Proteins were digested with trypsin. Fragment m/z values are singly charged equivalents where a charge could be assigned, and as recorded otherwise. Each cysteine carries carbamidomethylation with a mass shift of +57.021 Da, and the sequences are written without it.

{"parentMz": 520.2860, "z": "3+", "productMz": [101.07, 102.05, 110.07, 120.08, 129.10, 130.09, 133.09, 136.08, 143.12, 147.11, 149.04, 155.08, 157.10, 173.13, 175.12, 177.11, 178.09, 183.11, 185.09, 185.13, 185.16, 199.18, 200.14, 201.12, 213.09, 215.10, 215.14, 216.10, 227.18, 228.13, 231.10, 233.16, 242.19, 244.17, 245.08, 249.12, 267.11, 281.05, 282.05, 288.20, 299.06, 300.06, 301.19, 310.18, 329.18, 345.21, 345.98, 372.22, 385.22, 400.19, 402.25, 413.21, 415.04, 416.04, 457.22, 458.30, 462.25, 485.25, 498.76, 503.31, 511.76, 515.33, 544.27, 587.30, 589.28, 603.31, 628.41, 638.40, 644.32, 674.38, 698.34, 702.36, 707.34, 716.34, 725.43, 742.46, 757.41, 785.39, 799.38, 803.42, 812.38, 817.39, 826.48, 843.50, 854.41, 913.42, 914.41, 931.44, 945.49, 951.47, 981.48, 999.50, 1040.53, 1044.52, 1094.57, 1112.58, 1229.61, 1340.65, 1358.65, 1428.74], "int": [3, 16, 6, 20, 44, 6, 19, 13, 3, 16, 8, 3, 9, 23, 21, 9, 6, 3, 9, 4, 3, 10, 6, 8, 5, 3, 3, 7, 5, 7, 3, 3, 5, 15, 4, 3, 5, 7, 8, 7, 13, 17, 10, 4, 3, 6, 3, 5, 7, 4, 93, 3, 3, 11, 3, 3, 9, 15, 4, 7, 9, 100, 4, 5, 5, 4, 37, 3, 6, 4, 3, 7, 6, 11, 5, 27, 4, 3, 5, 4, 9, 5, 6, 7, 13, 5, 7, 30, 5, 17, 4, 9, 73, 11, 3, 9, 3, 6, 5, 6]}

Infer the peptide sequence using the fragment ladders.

The neutral mass calculated from the precursor m/z 520.2860 and charge 3+ is 1557.836 Da.

y series, C-terminal end first, starting from the mass of water plus a proton (19.018):
y1 175.12: +156.10 = R
y2 288.20: +113.08 = L/I
y3 402.25: +114.05 = N
y4 515.33: +113.08 = L/I
y5 628.41: +113.08 = L/I
y6 742.46: +114.05 = N
y7 843.50: +101.04 = T
Remainder from the last y ion to MH+: 715.34 = an unread stretch

The b-ion series, read from the N-terminus, with a start of 1.007 (one proton):
b2 242.19: +241.18 = a gap (could be K + L/I, in either order)
b? 587.30: +345.11 = an unread stretch
b? 716.34: +129.04 = E
b? 817.39: +101.05 = T
b? 931.44: +114.05 = N
b? 1044.52: +113.08 = L/I

Together the steps give {241.18}{345.11}ETNLLNLR, with each open stretch written as its mass. L = Leu or Ile.

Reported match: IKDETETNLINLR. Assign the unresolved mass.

Gap 241.18 -> IK (241.179)
Gap 345.11 -> DET (345.117)
The whole peptide comes to 1557.836 Da, against 1557.836 measured.

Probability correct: 98%
Labelled peaks:
- y1, 175.12
- y2, 288.20
- y3, 402.25
- y4, 515.33
- y5, 628.41
- y6, 742.46
- y7, 843.50
- b2, 242.19
- b5, 587.30
- b6, 716.34
- b7, 817.39
- b8, 931.44
- b9, 1044.52
- y3-NH3, 385.22
- y6-NH3, 725.43
- y7-NH3, 826.48
- y12-NH3, 1428.74
- b6-H2O, 698.34
- b7-H2O, 799.38
- b7-H2O 2+, 400.19
- b8-H2O, 913.42
- b8-NH3, 914.41
- b8-H2O 2+, 457.22
- internal TNL, 329.18
- Imm-E, 102.05